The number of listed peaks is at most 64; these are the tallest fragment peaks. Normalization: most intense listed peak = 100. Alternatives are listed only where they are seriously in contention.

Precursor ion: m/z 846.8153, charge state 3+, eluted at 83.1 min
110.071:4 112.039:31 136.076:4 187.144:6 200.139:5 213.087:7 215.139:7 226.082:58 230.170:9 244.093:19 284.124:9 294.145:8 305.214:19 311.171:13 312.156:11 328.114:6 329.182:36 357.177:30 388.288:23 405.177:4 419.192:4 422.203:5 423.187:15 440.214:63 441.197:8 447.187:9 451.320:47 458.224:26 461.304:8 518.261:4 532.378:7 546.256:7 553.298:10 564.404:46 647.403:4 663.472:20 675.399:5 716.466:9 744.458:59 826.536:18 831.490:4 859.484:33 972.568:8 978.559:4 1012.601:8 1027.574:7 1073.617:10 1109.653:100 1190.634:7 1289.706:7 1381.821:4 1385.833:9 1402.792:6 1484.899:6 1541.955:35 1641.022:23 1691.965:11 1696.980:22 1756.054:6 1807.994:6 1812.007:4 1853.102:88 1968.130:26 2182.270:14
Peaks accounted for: y1 (451.32), y2 (564.40), y3 (663.47), y4 (826.54), y6 (1012.60), y7 (1109.65), y8 (1541.96), y9 (1641.02), y10 (1756.05), y11 (1853.10), y12 (1968.13), y14 (2182.27), b2 (244.09), b3 (357.18), b4 (458.22), b2-H2O (226.08), b4-H2O (440.21), b4-NH3 (441.20), b5-H2O (553.30), a3 (329.18), IT-CO internal (187.14), DP internal (213.09), IT internal (215.14), PGE internal (284.12), PDV internal (312.16), DPD internal (328.11), PGEY internal (447.19), VK(+304.21) internal (532.38), PGEYV internal (546.26), DVK(+304.21) internal (647.40), PDVK(+304.21) internal (744.46), immonium Y (136.08), tag ion (305.21)
Possible sequences: {"(+42.01)-SNITIDPDVK(+304.21)PGEYVIK(+304.21)": 0.99}
PTMs: acetylation on the N-terminus, a TMTpro tag on K10 and a TMTpro tag on K17
Calculated mass: 2537.4238 Da
Precursor error: +0.1 ppm
Backbone bonds with an ion: 14 of 16
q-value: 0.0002
Precursor neutral mass: 2537.424 Da

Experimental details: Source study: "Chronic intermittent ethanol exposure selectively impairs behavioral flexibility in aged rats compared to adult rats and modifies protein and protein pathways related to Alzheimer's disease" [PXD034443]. organism=Rattus norvegicus. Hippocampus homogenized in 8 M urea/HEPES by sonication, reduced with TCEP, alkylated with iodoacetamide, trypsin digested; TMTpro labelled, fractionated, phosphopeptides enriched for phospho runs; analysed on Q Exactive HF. Conditions of this sample: material: hippocampus; time: young adult (8 weeks old at start); tmt mix: ethanol gavage and water gavage rats; fraction: 21. Proteins were digested with trypsin. Run on Q Exactive HF.